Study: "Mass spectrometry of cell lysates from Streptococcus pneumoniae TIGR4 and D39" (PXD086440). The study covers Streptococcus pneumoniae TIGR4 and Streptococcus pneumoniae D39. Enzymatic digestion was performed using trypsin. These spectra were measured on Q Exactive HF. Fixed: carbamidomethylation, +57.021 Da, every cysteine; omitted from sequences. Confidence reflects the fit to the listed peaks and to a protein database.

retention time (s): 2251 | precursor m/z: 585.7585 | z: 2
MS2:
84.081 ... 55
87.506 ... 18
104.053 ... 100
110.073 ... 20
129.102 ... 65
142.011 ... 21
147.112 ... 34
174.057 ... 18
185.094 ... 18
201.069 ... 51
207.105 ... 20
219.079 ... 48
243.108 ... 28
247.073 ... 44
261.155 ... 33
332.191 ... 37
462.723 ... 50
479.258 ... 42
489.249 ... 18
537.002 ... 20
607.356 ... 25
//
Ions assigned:
147.112,y1 +K
261.155,y3 +GG
332.191,y4 +A
479.258,y5 +F
607.356,y6 +K
462.723,y9 2+ +SDD
247.073,b2 +MD
129.102,y1-H2O
219.079,a2
84.081,imm. K-NH3
104.053,imm. M
Best match: MDSDDKFAGGK [high, 99%]
Calculated monoisotopic mass: 1169.5023 Da | Precursor error: +0.1 ppm | Intensity explained: 70% | Protein match: Tagatose-6-phosphate kinase (SPD_0772, A0A0H2ZPQ7) | Residues: 28-38 | Organism: Streptococcus pneumoniae | Measured neutral mass: 1169.502 Da